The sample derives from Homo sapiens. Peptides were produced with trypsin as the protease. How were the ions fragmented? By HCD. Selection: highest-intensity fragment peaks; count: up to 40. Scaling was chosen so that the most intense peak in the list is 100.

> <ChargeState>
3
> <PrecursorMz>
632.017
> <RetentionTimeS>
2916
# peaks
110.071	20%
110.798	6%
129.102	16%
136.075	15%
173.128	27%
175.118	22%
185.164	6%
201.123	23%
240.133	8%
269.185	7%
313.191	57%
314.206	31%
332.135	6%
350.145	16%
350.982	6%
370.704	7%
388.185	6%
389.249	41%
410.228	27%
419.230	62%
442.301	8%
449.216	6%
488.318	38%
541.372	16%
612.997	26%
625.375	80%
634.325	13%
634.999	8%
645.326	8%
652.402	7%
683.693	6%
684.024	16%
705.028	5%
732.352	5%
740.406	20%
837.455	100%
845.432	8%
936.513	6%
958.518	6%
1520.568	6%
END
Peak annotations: 175.118 -> y1 +R, 389.249 -> y3 +IT, 488.318 -> y4 +V, 625.375 -> y5 +H, 313.191 -> y5^2, 740.406 -> y6 +D, 370.704 -> y6^2, 837.455 -> y7 +P, 419.230 -> y7^2, 936.513 -> y8 +V, 388.185 -> b3 +(-17.03)-QYI, 645.326 -> b5 +EK, 732.352 -> b6 +S, 845.432 -> b7 +L, 958.518 -> b8 +L, 410.228 -> y7-H2O^2, 173.128 -> internal-SL-CO, 201.123 -> internal-SL, 314.206 -> internal-SLL, 350.145 -> internal-PDH, 442.301 -> internal-KSLL, 449.216 -> internal-VPDH, 110.071 -> H immonium, 136.075 -> Y immonium
Candidate: (-17.03)-QYIEKSLLVPDHVITR
Confidence: near certain, 99%
Close rivals: none in contention
Monoisotopic mass: 1893.0360 Da
Bond coverage: 11 of 15
Protein: Adenylate kinase 4, mitochondrial (AK4, P27144)
Location: 56-71
Species: Homo sapiens
Stretches of unproven order: Q1-I3, E4-K5, I14-T15